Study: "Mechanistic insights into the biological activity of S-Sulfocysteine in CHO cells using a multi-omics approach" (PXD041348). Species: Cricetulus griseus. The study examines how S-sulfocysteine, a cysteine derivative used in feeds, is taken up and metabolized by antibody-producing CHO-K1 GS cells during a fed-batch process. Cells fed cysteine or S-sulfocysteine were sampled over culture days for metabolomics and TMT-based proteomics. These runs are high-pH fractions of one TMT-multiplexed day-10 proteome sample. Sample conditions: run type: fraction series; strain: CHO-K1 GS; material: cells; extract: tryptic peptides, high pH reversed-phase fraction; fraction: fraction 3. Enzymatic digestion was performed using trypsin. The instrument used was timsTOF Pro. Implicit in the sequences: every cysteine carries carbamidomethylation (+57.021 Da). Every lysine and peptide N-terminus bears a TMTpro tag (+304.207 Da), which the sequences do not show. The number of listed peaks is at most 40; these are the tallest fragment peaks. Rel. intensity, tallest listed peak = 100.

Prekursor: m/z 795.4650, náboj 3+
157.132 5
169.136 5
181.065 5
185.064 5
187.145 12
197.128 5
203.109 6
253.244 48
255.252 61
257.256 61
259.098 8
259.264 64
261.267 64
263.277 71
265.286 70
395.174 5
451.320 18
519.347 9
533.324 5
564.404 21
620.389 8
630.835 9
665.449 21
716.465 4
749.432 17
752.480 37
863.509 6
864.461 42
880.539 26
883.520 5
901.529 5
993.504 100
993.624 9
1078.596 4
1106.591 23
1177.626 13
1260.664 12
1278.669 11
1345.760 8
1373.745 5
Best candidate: TLTEDEIATILQSTLK [0.99]
PTMs: only the fixed ones
Formula: C93[13C]14H184N20[15N]4O35
Monoisotopic mass: 2383.3707 Da
Error: +1.0 ppm
Matched intensity: 42%
Bonds covered: 14 of 15
Protein: Serine/threonine-protein kinase 4 (Stk4, G3HLS6)
Protein positions: 120-135
Fragment annotation:
451.320 → y1
519.347 → b2
564.404 → y2
620.389 → b3
665.449 → y3
749.432 → b4
752.480 → y4
863.509 → y5-NH3
864.461 → b5
880.539 → y5
993.504 → b6
993.624 → y6
1078.596 → a7
1106.591 → b7
1177.626 → b8
1260.664 → b9-H2O
1278.669 → b9
1373.745 → b10-H2O